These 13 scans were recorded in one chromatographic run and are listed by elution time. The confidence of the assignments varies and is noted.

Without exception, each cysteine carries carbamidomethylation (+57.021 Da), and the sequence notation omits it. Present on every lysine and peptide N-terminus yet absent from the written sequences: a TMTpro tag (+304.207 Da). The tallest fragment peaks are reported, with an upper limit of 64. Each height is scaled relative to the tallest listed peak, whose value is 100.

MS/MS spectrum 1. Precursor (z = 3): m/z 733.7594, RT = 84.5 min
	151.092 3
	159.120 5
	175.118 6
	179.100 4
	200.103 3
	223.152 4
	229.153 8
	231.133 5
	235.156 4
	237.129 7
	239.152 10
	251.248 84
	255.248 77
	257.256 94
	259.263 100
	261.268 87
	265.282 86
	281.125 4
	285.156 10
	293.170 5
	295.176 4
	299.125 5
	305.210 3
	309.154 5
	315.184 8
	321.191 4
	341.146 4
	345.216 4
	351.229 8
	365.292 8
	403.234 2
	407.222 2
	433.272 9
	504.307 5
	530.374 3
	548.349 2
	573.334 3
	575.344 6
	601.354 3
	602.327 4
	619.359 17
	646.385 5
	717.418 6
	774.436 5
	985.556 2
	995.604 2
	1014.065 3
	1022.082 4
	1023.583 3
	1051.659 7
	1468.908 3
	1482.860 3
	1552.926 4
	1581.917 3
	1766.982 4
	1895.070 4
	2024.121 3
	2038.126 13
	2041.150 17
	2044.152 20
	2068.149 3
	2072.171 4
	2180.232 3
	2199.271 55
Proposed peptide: QAAAAGSTSVKPIFSR, fairly confident
Annotated peaks:
mz,ion
175.118,y1
433.272,b1
504.307,b2
575.344,b3
601.354,y5-H2O
602.327,y5-NH3
619.359,y5
646.385,b4
717.418,b5
774.436,b6
1051.659,y6
1482.860,y11
1766.982,y15
2199.271,precursor

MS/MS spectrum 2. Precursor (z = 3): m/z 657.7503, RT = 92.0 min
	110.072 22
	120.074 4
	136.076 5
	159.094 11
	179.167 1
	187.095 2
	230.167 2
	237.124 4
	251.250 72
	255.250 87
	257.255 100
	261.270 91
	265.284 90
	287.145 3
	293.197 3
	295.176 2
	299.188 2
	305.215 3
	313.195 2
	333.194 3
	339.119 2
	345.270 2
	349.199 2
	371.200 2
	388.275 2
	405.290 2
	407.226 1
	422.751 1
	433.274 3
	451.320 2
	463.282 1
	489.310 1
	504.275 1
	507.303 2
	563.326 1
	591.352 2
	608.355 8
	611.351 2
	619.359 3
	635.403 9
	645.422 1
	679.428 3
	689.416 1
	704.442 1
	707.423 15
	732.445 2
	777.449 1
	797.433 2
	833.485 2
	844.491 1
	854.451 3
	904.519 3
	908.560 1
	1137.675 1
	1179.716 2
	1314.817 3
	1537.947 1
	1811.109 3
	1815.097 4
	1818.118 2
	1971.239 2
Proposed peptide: QWLTAKPSK, fairly confident
Annotated peaks:
mz,ion
159.094,immonium W
305.215,intact tag
433.274,b1
451.320,y1
591.352,a2
619.359,b2
635.403,y3
704.442,a3
732.445,b3
833.485,b4
904.519,b5
Another precursor seems to contribute: TTTVHYIGWCK, 3+, precursor 658.70. Ions: b3 608.355, y2 611.351, b4 707.423, y3 797.433, b5 844.491, y4 854.451

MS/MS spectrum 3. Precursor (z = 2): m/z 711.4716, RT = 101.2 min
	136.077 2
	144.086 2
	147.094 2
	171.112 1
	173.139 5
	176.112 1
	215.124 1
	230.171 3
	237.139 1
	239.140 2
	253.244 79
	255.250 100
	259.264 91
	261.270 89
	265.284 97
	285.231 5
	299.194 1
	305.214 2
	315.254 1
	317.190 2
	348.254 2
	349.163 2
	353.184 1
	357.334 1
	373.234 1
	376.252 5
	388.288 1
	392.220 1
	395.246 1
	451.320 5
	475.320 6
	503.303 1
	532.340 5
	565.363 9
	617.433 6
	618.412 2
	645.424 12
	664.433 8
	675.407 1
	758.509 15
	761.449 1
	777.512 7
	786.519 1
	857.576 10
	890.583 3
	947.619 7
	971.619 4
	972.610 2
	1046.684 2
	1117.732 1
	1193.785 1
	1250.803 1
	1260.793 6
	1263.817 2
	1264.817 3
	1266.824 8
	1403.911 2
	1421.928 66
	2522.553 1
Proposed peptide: AVGIIVNK, fairly confident
Annotated peaks:
mz,ion
305.214,intact tag
348.254,a1
376.252,b1
451.320,y1
475.320,b2
532.340,b3
565.363,y2
617.433,a4
645.424,b4
664.433,y3
758.509,b5
777.512,y4
857.576,b6
947.619,y6
971.619,b7
1046.684,y7
1421.928,precursor

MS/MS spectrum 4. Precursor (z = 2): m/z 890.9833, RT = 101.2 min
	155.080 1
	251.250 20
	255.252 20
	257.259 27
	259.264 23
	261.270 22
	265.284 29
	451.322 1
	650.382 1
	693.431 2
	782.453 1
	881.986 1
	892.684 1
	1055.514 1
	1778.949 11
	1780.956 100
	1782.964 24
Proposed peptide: TMLCSASQFK, fairly confident
Annotated peaks:
mz,ion
451.322,y1
650.382,b3
881.986,precursor-H2O²⁺
1055.514,b7
1780.956,precursor

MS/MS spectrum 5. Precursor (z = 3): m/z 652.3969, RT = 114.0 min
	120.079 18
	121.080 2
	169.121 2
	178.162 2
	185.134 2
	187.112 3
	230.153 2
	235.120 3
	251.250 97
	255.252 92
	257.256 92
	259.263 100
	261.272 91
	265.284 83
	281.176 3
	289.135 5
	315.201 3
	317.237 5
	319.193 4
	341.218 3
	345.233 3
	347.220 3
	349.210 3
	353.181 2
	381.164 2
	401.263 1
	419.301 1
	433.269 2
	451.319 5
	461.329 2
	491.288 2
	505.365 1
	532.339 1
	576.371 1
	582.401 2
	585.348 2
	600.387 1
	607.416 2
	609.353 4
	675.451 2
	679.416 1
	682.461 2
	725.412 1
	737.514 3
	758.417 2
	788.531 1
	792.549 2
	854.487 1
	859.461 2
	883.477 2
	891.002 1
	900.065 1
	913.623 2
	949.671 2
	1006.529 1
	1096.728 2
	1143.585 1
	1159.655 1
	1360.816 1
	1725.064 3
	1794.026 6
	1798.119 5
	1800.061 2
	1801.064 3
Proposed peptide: KVLFTCFK, fairly confident
Annotated peaks:
mz,ion
120.079,immonium F
451.319,y1
679.416,b6²⁺
737.514,b1
758.417,y3
859.461,y4
949.671,b3
1006.529,y5
1096.728,b4

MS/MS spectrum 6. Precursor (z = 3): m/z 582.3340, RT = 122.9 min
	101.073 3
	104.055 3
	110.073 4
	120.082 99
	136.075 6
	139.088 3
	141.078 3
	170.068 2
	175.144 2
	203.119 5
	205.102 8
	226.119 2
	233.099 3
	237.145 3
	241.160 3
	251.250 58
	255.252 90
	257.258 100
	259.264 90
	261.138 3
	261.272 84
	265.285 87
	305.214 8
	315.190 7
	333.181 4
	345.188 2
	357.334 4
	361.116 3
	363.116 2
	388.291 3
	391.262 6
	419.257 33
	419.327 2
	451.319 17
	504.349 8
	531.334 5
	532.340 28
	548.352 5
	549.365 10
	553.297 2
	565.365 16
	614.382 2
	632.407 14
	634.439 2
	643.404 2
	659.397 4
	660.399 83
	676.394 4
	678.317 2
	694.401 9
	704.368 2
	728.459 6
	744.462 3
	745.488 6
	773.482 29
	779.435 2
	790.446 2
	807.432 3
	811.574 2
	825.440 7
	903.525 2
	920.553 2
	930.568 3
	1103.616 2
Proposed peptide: NLQLFMENK, confident
Annotated peaks:
mz,ion
120.082,immonium F
305.214,intact tag
391.262,a1
419.257,b1
451.319,y1
504.349,a2
532.340,b2
565.365,y2
632.407,a3
660.399,b3
676.394,y3-H2O
694.401,y3
745.488,a4
773.482,b4
807.432,y4-H2O
825.440,y4
903.525,b5-NH3
920.553,b5

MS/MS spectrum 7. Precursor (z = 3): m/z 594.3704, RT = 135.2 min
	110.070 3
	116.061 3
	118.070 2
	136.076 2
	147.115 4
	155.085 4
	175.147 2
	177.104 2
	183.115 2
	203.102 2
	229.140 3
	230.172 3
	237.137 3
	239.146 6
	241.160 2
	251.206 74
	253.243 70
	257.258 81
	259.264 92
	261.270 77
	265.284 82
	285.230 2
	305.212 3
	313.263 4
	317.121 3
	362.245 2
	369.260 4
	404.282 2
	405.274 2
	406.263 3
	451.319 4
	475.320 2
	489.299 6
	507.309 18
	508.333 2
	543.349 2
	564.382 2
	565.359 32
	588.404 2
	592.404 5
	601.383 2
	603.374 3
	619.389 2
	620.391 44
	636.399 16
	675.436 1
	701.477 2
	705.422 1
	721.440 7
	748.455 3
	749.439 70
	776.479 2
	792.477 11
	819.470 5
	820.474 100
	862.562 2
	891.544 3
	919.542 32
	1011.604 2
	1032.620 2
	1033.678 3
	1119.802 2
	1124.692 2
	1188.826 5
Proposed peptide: TTLEAVILAGGK, confident
Annotated peaks:
mz,ion
305.212,intact tag
406.263,b1
451.319,y1
489.299,b2-H2O
507.309,b2
508.333,y2
565.359,y3
592.404,a3
620.391,b3
636.399,y4
721.440,a4
749.439,b4
792.477,a5
820.474,b5
862.562,y6
891.544,a6
919.542,b6
1032.620,b7

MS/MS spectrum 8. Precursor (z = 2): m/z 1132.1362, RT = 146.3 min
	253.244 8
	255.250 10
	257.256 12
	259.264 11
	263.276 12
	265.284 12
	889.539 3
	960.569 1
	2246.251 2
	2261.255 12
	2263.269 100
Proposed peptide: FLGSGGFIGYAPNLNK, tentative
Annotated peaks:
mz,ion
889.539,y5
960.569,y6
2263.269,precursor

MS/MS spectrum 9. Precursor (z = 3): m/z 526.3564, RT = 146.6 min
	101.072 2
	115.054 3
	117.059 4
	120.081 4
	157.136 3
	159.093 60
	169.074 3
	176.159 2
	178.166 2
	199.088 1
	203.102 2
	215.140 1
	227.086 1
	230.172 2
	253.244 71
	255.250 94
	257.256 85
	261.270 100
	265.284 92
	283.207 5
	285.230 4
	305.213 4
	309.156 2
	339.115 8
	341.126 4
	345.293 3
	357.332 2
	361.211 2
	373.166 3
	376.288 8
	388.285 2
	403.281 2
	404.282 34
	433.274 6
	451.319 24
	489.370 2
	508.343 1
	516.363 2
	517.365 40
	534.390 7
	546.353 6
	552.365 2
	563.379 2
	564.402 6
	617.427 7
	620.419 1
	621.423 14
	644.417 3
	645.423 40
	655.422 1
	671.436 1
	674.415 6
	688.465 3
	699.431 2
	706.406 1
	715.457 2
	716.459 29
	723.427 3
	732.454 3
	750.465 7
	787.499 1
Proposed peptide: QLQLLLLK, tentative / QLQLILLK, doubtful
Annotated peaks, assuming the first:
mz,ion
101.072,immonium Q
305.213,intact tag
433.274,b1
451.319,y1
516.363,y6²⁺
546.353,b2
564.402,y2
674.415,b3
787.499,b4
Another precursor seems to contribute: VLQALEGLK, 3+, precursor 527.00. Ions: b2 517.365, y3 621.423, b3 645.423, b4 716.459, y4 750.465

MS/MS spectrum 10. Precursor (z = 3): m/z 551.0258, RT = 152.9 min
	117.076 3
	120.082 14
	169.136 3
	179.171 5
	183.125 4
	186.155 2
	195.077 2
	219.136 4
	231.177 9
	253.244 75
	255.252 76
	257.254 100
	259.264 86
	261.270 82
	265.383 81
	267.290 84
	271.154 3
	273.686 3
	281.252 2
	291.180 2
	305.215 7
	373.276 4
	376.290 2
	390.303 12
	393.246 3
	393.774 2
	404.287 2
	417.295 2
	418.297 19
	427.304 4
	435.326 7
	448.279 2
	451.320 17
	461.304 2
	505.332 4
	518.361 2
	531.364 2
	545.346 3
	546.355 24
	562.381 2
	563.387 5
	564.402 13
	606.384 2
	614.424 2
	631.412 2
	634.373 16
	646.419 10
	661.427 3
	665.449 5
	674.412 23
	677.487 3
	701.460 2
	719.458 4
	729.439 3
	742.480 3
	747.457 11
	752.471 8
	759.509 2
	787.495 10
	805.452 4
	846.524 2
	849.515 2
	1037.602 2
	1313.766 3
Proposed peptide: VTELVQILK, fairly confident
Annotated peaks:
mz,ion
305.215,intact tag
376.290,a1
404.287,b1
451.320,y1
505.332,b2
545.346,precursor-NH3³⁺
564.402,y2
606.384,a3
634.373,b3
677.487,y3
719.458,a4
729.439,b4-H2O
747.457,b4
846.524,b5

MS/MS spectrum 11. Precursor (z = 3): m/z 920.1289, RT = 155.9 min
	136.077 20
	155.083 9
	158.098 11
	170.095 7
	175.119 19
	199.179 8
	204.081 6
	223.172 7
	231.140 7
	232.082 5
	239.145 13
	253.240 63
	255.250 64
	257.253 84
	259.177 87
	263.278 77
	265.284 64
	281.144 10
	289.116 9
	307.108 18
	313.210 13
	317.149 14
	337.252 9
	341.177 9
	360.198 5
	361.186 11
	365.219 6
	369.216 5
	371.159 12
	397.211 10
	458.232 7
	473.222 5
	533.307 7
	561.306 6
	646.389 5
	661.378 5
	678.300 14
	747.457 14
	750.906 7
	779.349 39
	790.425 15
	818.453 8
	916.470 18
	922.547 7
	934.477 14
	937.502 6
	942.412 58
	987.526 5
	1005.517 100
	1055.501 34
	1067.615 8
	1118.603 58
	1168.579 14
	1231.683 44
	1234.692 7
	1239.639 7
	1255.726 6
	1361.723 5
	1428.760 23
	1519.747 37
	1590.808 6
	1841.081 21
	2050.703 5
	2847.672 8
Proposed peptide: LNEESGALLQCALLYTSCAGQR, confident
Annotated peaks:
mz,ion
136.077,immonium Y
175.119,y1
360.198,y3
661.378,b3
678.300,y6
779.349,y7
790.425,b4
916.470,b6-H2O
934.477,b6
942.412,y8
1005.517,b7
1055.501,y9
1118.603,b8
1168.579,y10
1231.683,b9
1590.808,b12

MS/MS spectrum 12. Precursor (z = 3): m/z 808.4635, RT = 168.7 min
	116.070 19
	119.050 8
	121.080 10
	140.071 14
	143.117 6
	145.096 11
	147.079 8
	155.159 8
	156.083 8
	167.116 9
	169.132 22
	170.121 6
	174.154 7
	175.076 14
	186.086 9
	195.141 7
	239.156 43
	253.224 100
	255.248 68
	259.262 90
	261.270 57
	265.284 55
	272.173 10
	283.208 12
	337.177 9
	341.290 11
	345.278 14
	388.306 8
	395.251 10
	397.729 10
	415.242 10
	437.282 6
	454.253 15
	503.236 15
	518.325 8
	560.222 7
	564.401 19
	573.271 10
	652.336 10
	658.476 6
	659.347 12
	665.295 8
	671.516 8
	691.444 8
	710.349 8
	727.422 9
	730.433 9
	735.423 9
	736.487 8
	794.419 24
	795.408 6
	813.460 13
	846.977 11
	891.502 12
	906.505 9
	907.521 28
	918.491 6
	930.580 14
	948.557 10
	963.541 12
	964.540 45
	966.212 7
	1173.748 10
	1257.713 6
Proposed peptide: NVFELGPPVMLDAATLK, fairly confident
Annotated peaks:
mz,ion
518.325,b2
564.401,y2
730.433,y11²⁺
736.487,y4
907.521,b5
964.540,b6
1257.713,b9

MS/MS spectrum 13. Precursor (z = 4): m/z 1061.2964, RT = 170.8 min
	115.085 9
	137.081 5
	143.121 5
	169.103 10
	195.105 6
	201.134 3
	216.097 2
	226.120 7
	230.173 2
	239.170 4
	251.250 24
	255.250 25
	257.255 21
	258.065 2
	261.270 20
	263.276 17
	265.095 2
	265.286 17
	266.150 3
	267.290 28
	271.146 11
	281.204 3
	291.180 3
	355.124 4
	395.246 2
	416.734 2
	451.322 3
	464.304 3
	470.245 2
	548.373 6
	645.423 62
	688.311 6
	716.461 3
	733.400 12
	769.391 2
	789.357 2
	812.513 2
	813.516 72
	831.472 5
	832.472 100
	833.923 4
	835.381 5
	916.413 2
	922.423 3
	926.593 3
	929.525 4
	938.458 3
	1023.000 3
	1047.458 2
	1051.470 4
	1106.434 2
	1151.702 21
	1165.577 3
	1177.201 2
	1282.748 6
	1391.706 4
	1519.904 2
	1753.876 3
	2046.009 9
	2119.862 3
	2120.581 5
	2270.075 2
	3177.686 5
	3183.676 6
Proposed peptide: AEEVVPPAMYQFSQYVCQQTGLEMPQLPAPPK, fairly confident
Annotated peaks:
mz,ion
216.097,internal-SQ
226.120,internal-PQ
266.150,internal-PPA
451.322,y1
470.245,internal-MPQL
548.373,y2
645.423,y3
688.311,internal-PPAMYQ
716.461,y4
733.400,b4
813.516,y5
832.472,b5
926.593,y6
929.525,b6
1151.702,y8
1282.748,y9
1391.706,b10
1753.876,b13

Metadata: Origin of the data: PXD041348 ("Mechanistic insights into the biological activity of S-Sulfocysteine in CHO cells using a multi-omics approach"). Taxonomy: Cricetulus griseus. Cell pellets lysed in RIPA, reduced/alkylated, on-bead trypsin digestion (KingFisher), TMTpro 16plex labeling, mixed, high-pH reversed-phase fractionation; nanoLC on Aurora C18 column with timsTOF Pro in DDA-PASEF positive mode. Sample conditions: run type: fraction series; strain: CHO-K1 GS; material: cells; extract: tryptic peptides, high pH reversed-phase fraction; fraction: fraction 4. Peptides were generated by digestion with trypsin. Data acquired on timsTOF Pro.